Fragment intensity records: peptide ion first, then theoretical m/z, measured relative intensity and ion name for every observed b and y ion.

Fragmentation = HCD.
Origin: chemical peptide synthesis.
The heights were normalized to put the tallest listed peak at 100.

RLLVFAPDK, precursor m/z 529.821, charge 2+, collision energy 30
147.113	33	y1
262.140	11	y2
315.210	1	b5^2+
350.729	3	b6^2+
359.193	74	y3
383.277	2	b3
430.230	12	y4
482.345	11	b4
577.298	6	y5
629.413	27	b5
700.450	100	b6
902.535	2	y8
912.530	37	b8

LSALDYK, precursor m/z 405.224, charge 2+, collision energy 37
147.113	44	y1
201.123	13	b2
272.160	12	b3
310.176	100	y2
425.203	28	y3
538.287	11	y4
609.324	12	y5
696.356	20	y6

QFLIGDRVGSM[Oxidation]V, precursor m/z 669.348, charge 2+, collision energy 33
265.122	7	y2
276.134	50	b2
352.154	3	y3
389.218	53	b3
409.175	3	y4
475.242	3	y9^2+
502.302	1	b4
508.244	2	y5
610.808	7	b11^2+
664.345	11	y6
779.372	8	y7
830.452	2	b7
836.393	100	y8
929.520	1	b8
949.477	50	y9
986.542	2	b9
1062.561	38	y10
1073.574	1	b10
1209.630	4	y11
1220.609	1	b11

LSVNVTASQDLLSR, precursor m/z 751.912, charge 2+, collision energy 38
175.119	96	y1
201.123	52	b2
262.151	8	y2
414.235	14	b4
488.319	37	y4
731.405	14	y6
818.437	29	y7
889.474	36	y8
900.479	16	b9
990.521	100	y9
1089.590	17	y10
1203.633	18	y11

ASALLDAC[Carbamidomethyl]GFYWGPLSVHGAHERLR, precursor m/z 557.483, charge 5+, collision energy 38
159.076	12	b2
175.119	17	y1
230.114	7	b3
288.203	5	y2
325.846	3	y8^3+
343.198	12	b4
387.879	2	y10^3+
391.225	2	y6^2+
419.736	15	y7^2+
444.304	8	y3
456.282	4	b5
457.925	12	y12^3+
476.932	6	y13^3+
488.265	33	y8^2+
537.799	15	y9^2+
538.959	1	y14^3+
571.309	6	b6
581.315	61	y10^2+
637.857	34	y11^2+
642.346	2	b7
686.384	37	y12^2+
710.406	2	y5
714.895	100	y13^2+
781.443	2	y6
807.934	30	y14^2+
838.464	7	y7
859.398	3	b9
889.466	9	y15^2+
975.523	6	y8
991.511	2	y17^2+
1161.624	1	y10
1274.708	1	y11

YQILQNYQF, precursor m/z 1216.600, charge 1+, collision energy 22
292.129	17	b2
294.145	6	y2
405.213	26	b3
457.208	5	y3
518.297	20	b4
571.251	10	y4
646.356	46	b5
699.310	51	y5
760.399	53	b6
812.394	41	y6
923.462	100	b7
925.478	24	y7
1051.521	59	b8
1053.536	1	y8

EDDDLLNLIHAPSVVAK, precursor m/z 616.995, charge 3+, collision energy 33
147.113	58	y1
159.113	6	y3^2+
218.150	50	y2
245.077	10	b2
317.218	21	y3
404.737	60	y8^2+
461.279	35	y9^2+
517.821	18	y10^2+
574.843	90	y11^2+
600.372	64	y6
631.385	93	y12^2+
671.409	69	y7
687.927	28	y13^2+
745.440	23	y14^2+
802.954	16	y15^2+
808.468	100	y8
860.467	11	y16^2+
921.552	25	y9
1034.636	11	y10

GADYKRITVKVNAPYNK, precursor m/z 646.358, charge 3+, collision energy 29
129.066	16	b2
147.113	100	y1
244.093	12	b3
261.156	41	y2
453.246	11	b8^2+
467.261	15	y8^2+
502.780	28	b9^2+
521.272	53	y4
566.827	99	b10^2+
567.319	23	y10^2+
592.309	35	y5
616.362	49	b11^2+
673.383	40	b12^2+
706.352	64	y6
708.902	77	b13^2+
757.428	26	b14^2+
765.959	22	y13^2+
804.436	17	b7
805.420	69	y7
838.960	55	b15^2+
847.491	34	y14^2+
895.981	46	b16^2+
905.005	52	y15^2+
905.484	36	b8
933.515	22	y8
1004.552	28	b9

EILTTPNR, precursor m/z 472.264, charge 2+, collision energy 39
175.119	39	y1
243.134	27	b2
244.135	3	y4^2+
289.162	6	y2
386.215	86	y3
487.262	53	y4
588.310	100	y5
701.394	78	y6
814.478	1	y7

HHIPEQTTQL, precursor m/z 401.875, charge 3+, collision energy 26
132.102	91	y1
243.135	58	b4^2+
275.125	67	b2
307.656	16	b5^2+
371.685	86	b6^2+
388.209	100	b3
422.209	43	b7^2+
472.733	7	b8^2+
536.762	9	b9^2+
614.305	45	b5
742.363	40	b6
843.411	8	b7
944.458	7	b8

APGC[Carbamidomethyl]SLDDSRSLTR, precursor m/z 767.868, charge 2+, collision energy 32
175.119	64	y1
226.119	13	b3
276.167	10	y2
417.725	45	y7^2+
475.239	13	y8^2+
476.283	18	y4
575.297	18	y10^2+
655.312	17	y11^2+
683.823	100	y12^2+
701.292	37	b7
719.416	88	y6
732.349	72	y13^2+
816.319	53	b8
834.443	46	y7
1059.452	13	b10
1360.616	20	b13